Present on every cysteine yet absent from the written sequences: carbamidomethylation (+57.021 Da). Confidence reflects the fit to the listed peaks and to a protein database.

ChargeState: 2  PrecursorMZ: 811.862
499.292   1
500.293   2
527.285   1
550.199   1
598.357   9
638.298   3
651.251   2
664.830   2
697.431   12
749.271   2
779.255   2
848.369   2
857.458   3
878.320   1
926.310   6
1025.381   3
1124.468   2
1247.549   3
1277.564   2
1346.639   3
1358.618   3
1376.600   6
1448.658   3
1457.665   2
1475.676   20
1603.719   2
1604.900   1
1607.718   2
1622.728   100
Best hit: VKDGVVVCDTSDAEE (very high, 99%)
PTMs: only the fixed ones; Calculated monoisotopic mass: 1621.7141 Da; Matched intensity: 83%; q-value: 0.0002; Measured neutral mass: 1621.709 Da; Specificity: one end was not made by the enzyme; Order not shown by the fragments: V1-V5, S11-D12
Peak identities: y5 = 550.20, y6 = 651.25, y8 = 926.31, y9 = 1025.38, y10 = 1124.47, b5 = 499.29, b6 = 598.36, b7 = 697.43, b8 = 857.46, b12²⁺ = 638.30, b13 = 1346.64, b14 = 1475.68, b14-H2O = 1457.67, precursor = 1622.73

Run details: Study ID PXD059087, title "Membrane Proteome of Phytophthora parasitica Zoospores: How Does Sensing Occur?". Biological source: Phytophthora nicotianae. Recorded for this sample: material: zoospore flagella membrane fraction; time: zoospore stage; medium: V8 liquid medium, then 2% water agar for 7 days, zoospores released in water; extract: membrane-enriched (Mem-PER), SDS-PAGE gel band in-gel tryptic digest. Protease: trypsin. Acquisition was done on timsTOF Pro.